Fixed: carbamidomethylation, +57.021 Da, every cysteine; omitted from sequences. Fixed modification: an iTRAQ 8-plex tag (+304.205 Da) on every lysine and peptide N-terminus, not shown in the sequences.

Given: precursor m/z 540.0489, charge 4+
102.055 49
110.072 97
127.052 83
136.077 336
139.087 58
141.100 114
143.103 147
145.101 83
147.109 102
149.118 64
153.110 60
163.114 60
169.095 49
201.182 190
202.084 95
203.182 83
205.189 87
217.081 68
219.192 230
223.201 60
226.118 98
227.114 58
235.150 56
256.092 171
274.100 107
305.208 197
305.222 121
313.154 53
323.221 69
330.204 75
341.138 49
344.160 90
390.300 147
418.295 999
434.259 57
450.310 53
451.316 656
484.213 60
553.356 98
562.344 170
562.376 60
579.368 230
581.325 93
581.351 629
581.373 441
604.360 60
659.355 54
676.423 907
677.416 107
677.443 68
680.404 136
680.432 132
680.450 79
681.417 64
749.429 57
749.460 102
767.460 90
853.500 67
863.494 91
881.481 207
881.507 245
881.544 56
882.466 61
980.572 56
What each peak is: y1 at 451.32, y2 at 579.37, y3 at 676.42, b1 at 418.30, b2 at 581.35, b3 at 680.43, b4 at 767.46, b5 at 881.51, b6 at 980.57, y2-NH3 at 562.34, y3-NH3++ at 330.20, b4-H2O at 749.46, b5-H2O at 863.49, a1 at 390.30, a2 at 553.36, a5 at 853.50, internal SN at 202.08, internal SE at 217.08, internal PQ at 226.12, internal GSE-H2O at 256.09, internal GSE at 274.10, internal DPQ at 341.14, E immonium at 102.06, Y immonium at 136.08, tag ion at 305.21, y3 isotope at 677.42
Best hit: IYVSNVGSELDPQK
Match probability: 99%
Modified residues: only the fixed ones
Elemental formula: C82[13C]14H157N23[15N]2O30
Bonds covered: 9 of 13
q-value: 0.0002
Organism: Arachis hypogaea
Observed mass: 2156.166 Da
Order not fixed by the main ion series: G7-D11

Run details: In terms of species, the sample is from Arachis hypogaea. Sample conditions: run type: fraction series; material: shell; extract: high-pH reversed-phase peptide fraction; itraq channels: mixed treatment conditions. Digest: trypsin. Source instrument: TripleTOF 5600.